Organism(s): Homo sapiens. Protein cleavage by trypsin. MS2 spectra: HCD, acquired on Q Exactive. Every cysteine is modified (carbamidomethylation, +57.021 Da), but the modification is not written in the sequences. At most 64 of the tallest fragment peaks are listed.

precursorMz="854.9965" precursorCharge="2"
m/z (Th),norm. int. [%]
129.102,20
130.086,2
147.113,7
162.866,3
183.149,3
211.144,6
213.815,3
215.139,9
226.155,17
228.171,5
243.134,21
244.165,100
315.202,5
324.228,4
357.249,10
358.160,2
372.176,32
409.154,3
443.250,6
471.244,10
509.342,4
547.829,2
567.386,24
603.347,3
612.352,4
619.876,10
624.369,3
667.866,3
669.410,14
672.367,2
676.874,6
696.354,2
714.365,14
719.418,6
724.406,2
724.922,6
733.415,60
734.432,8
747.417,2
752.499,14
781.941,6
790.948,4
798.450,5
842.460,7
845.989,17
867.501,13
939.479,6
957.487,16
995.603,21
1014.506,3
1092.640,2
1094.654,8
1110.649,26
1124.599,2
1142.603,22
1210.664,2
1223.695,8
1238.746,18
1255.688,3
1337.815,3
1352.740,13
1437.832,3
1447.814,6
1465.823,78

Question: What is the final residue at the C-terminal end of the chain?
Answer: K (lysine).

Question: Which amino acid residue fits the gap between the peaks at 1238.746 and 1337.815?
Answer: The residue matching the gap of 99.069 is valine (V), residue mass 99.068.

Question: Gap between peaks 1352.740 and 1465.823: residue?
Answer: The residue matching the gap of 113.083 is leucine or isoleucine (L/I), residue mass 113.084.

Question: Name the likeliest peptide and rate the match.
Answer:
* LEEVKDKDGKPLLPK, 99%

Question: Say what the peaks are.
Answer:
129.102: y1-H2O
130.086: y1-NH3
147.113: y1
183.149: int PL-CO
211.144: int PL
215.139: a2
226.155: y2-H2O
228.171: int VK
243.134: b2
244.165: y2
324.228: int PLL
357.249: y3
358.160: int EEV
372.176: b3
443.250: a4
471.244: b4
567.386: y5
619.876: y11 2+
667.866: b12-H2O 2+
669.410: y12 2+
676.874: b12 2+
696.354: b6-H2O
714.365: b6
724.406: b13-H2O 2+
724.922: y13-H2O 2+
733.415: b13 2+
752.499: y7
781.941: b14 2+
798.450: y14 2+
842.460: b7
845.989: p-H2O 2+
939.479: b8-H2O
957.487: b8
1014.506: b9
1092.640: y10-H2O
1110.649: y10
1124.599: b10-H2O
1142.603: b10
1238.746: y11
1337.815: y12
1352.740: b12
1437.832: a13
1447.814: b13-H2O
1465.823: b13